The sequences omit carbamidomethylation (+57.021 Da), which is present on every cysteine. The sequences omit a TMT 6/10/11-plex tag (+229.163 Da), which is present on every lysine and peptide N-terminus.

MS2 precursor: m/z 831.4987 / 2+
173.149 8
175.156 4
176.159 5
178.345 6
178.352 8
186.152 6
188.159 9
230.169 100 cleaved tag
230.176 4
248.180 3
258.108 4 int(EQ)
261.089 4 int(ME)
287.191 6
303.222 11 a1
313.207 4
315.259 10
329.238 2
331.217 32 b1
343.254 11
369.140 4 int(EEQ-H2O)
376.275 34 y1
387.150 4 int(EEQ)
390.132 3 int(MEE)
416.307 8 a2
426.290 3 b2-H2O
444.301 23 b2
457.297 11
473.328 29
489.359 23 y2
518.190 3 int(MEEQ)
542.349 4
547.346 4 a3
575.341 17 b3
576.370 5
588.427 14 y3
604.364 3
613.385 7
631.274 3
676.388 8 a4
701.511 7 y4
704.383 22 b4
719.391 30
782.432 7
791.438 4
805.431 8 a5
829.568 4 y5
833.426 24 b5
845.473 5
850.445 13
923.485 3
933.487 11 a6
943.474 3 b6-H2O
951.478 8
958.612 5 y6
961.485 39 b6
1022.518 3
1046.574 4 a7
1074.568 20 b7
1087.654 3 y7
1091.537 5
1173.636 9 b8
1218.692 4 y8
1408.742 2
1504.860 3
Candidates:
  TIMEEQLVLK, probability 99%
PTMs: only the fixed ones
Calculated mass: 1660.9839 Da
Error: -0.6 ppm
Cleavages seen: 9 of 9
Protein's organism: Homo sapiens
Measured neutral mass: 1660.983 Da
Residues whose order the peaks leave open: none

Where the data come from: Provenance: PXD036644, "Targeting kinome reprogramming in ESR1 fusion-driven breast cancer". Species in the dataset: Homo sapiens and Mus musculus. The sample: material: patient-derived xenograft tumor; clinical group: ER-positive breast cancer; fraction: 04. Enzyme used for proteolysis: trypsin. Note that the data were acquired on LTQ Orbitrap with HCD fragmentation.